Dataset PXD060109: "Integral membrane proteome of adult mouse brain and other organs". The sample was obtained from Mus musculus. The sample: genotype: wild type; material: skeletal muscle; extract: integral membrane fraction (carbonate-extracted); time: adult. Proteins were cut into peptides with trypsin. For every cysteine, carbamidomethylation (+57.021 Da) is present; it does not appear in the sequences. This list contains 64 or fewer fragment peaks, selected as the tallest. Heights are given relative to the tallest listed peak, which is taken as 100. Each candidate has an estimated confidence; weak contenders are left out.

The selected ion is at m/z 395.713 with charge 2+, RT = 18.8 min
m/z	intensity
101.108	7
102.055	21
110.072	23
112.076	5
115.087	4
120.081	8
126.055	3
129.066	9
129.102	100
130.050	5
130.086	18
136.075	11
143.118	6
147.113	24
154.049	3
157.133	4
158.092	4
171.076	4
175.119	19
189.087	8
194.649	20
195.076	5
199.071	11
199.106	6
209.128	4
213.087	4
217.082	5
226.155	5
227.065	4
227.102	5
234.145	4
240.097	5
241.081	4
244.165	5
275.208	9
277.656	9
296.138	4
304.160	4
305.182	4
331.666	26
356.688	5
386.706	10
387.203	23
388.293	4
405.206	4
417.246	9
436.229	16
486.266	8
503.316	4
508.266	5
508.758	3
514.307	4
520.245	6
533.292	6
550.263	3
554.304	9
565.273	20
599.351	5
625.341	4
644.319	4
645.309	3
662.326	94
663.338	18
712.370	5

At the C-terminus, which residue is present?
Arginine, R.

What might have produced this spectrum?
KPEGGFR, 95%

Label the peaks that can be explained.
a1	101.108
imm. E	102.055
imm. F	120.081
y1-17	158.092
y1	175.119
b2-17	209.128
b2	226.155
y6^2	331.666
p-18^2	386.706
p-17^2	387.203
y4	436.229
y5	565.273
y6-18	644.319
y6	662.326
Likely co-fragmented peptide: EQDTSAHLER (3+), giving y2 304.160, y3 417.246, y4 554.304, y5 625.341, y6 712.370